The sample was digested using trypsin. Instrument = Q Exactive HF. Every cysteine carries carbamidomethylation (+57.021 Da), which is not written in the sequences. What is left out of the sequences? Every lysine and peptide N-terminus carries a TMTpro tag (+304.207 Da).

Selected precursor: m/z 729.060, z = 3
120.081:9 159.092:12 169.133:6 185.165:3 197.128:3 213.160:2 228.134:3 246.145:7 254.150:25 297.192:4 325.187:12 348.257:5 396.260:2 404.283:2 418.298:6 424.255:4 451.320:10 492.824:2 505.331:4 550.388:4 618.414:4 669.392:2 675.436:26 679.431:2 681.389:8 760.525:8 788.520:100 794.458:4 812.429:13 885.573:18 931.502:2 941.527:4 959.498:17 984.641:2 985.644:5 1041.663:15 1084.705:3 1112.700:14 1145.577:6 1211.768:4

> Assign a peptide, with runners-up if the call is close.
  VYNMFWVFDEVK, 0.99

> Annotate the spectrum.
451.320  y1
550.388  y2
679.431  y3
794.458  y4
941.527  y5
404.283  b1
681.389  b3
812.429  b4
959.498  b5
1145.577  b6
931.502  a5
120.081  F immonium
159.092  W immonium

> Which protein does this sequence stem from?
ATP-binding cassette sub-family D member 2 (Abcd2, Q9QY44), residues 425 to 436.

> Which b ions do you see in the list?
b1, b3, b4, b5 and b6.

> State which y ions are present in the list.
y1, y2, y3, y4 and y5.